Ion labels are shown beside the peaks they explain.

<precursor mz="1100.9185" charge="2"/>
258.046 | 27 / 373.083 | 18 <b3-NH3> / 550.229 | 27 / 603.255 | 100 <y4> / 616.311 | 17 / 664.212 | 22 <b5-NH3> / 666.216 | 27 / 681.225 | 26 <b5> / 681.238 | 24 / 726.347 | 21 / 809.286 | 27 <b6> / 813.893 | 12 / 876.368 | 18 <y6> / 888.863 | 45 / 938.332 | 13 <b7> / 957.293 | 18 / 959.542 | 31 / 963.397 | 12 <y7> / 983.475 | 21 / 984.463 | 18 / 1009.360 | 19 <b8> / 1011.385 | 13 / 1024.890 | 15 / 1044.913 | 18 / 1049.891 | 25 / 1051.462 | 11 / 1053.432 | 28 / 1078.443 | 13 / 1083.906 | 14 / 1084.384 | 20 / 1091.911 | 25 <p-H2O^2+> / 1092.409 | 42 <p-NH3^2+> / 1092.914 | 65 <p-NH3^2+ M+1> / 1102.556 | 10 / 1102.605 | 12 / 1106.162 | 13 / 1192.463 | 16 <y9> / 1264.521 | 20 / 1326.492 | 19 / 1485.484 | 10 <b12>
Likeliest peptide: NC(+57.02)DYQQEADNSC(+57.02)IY(+79.97)VNK 0.99
Mass error: -0.6 ppm; Explained intensity: 44%; Cleavages seen: 8 of 16; Organism: Homo sapiens; Precursor neutral mass: 2199.822 Da; Residues whose order the peaks leave open: N1-Q5, D9-N10, Y14-K17

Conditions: Sample: Homo sapiens. The sample: strain: HEK293T; material: cell lysate; extract: TiO2 phosphopeptide enrichment. The peptides come from proteins digested with trypsin.